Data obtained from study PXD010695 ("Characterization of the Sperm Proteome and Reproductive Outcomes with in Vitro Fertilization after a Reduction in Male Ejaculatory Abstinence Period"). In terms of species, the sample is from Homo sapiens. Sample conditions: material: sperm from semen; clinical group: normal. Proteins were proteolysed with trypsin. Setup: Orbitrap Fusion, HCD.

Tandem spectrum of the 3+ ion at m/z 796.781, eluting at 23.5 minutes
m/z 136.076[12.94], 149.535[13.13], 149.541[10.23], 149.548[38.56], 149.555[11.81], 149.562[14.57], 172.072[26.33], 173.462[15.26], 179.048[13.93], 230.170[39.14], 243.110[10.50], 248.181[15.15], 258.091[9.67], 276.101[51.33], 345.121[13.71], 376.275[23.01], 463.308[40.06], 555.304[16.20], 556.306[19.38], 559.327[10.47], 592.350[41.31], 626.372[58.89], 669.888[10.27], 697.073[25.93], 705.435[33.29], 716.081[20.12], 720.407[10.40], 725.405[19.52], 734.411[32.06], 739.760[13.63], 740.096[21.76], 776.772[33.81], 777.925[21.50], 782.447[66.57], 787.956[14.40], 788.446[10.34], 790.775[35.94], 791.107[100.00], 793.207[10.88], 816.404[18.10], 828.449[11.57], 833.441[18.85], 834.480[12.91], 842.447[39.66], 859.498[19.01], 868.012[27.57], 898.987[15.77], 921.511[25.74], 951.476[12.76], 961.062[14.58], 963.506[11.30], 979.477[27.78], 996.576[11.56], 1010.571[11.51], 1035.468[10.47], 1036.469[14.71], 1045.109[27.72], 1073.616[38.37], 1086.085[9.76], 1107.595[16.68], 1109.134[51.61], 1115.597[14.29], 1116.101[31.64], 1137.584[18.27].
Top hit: (tmt)-K(tmt)ITFSTDSESELESK(tmt), 90%
Elemental formula: C96[13C]12H177N20[15N]3O36 | Theoretical neutral mass: 2387.3040 Da | Intensity explained: 40% | Cleavages seen: 8 of 14 | Protein match: Cylicin-1 (CYLC1, P35663) | Location: 402-416 | Neutral mass: 2387.321 Da | Order not fixed by the main ion series: K1-D7
Peak labels: {"tag ion": 230.170, "y1": 376.275, "y2": 463.308, "y3": 592.350, "b7^2+": 626.372, "b8^2+": 669.888, "y4": 705.435, "b9-18^2+": 725.405, "b9^2+": 734.411, "b10^2+": 777.925, "precursor-18^3+": 790.775, "precursor-17^3+": 791.107, "b11-18^2+": 833.441, "y5": 834.480, "b11^2+": 842.447, "b12^2+": 898.987, "y6": 921.511, "b13^2+": 963.506, "y8": 1137.584}